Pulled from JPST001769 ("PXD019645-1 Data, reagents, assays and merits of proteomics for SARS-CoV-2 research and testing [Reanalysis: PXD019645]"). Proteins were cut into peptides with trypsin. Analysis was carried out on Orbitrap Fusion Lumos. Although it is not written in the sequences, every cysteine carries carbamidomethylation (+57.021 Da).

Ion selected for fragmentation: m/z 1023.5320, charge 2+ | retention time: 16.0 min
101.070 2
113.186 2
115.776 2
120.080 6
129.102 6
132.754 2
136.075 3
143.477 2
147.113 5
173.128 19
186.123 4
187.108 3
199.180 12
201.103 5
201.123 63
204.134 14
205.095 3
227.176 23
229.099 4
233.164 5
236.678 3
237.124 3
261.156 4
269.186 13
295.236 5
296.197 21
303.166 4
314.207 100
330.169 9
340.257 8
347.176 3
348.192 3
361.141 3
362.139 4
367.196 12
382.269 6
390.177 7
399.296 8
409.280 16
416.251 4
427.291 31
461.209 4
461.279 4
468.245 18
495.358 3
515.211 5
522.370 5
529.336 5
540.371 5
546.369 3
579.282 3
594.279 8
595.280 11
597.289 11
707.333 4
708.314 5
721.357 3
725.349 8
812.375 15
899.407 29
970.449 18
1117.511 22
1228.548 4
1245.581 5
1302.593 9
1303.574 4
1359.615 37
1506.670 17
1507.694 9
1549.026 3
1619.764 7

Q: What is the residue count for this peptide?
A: The peptide is 19 residues long.

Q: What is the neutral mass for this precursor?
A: 2045.049 Da, the result of (m/z minus 1.00728) times 2.

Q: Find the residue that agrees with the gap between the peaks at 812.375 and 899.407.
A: The residue matching the gap of 87.032 is serine (S), residue mass 87.032.

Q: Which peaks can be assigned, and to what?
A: {"147.113": "y1", "204.134": "y2", "367.196": "y3", "468.245": "y4", "597.289": "y5", "725.349": "y6", "812.375": "y7", "899.407": "y8", "970.449": "y9", "1117.511": "y10", "1245.581": "y11", "1302.593": "y12", "1359.615": "y13", "1506.670": "y14", "1619.764": "y15", "201.123": "b2", "314.207": "b3", "427.291": "b4", "540.371": "b5", "129.102": "y1-H2O", "186.123": "y2-H2O", "187.108": "y2-NH3", "579.282": "y5-H2O", "707.333": "y6-H2O", "708.314": "y6-NH3", "1228.548": "y11-NH3", "296.197": "b3-H2O", "409.280": "b4-H2O", "522.370": "b5-H2O", "173.128": "a2", "399.296": "a4", "199.180": "internal LL-CO", "205.095": "internal FG", "227.176": "internal LL", "340.257": "internal LLL", "390.177": "internal FGGQ", "101.070": "Q immonium", "120.080": "F immonium", "136.075": "Y immonium"}

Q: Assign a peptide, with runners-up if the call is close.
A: SLLLLFGGQFASSQETYGK (very strong, 99%)

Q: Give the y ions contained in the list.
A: y1, y2, y3, y4, y5, y6, y7, y8, y9, y10, y11, y12, y13, y14 and y15.

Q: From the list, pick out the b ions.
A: b2, b3, b4 and b5.

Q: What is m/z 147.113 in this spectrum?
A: m/z 147.113 is assigned as y1, that is, the last residue (K), charge 1+.

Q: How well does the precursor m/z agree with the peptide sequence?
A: Expected m/z 1023.5308; deviation +1.2 ppm.